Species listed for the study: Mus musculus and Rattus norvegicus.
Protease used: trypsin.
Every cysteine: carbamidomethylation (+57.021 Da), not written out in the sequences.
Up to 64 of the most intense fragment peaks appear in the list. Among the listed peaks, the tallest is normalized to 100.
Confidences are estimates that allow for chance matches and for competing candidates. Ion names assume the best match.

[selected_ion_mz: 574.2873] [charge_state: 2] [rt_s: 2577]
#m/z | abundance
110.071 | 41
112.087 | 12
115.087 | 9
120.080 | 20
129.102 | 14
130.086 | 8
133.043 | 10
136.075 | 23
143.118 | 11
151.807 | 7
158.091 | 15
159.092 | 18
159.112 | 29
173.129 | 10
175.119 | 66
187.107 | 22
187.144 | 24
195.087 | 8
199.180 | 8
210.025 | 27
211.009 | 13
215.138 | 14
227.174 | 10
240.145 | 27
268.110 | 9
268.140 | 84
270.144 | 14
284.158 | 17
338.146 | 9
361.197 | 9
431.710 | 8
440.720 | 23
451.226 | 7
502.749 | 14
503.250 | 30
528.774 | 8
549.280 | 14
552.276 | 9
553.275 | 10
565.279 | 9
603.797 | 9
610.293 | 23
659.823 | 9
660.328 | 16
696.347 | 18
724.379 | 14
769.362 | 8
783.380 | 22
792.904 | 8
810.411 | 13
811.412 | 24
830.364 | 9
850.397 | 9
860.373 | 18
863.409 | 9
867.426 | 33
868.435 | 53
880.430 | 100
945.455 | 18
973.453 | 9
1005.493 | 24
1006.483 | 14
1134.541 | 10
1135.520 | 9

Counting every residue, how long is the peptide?
Its length is 9 residues.

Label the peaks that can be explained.
y1 +R 175.119
y4 +TCL 549.280
y5 +F 696.347
y6 +S 783.380
y7 +P 880.430
y7++ 440.720
b2 +[Gln->pyro-Glu]-QR 268.140
b7 860.373
b8 +L 973.453
y1-NH3 158.091
y7-NH3 863.409
y7-H2O++ 431.710
a2 240.145
a8 945.455
precursor-H2O++ 565.279
imm(R-NH3) 112.087
imm(F) 120.080
imm(C(cam)) 133.043

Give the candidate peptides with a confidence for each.
[Gln->pyro-Glu]-QRPSFTCLR
Est. probability: 0.99
Alternatives: none found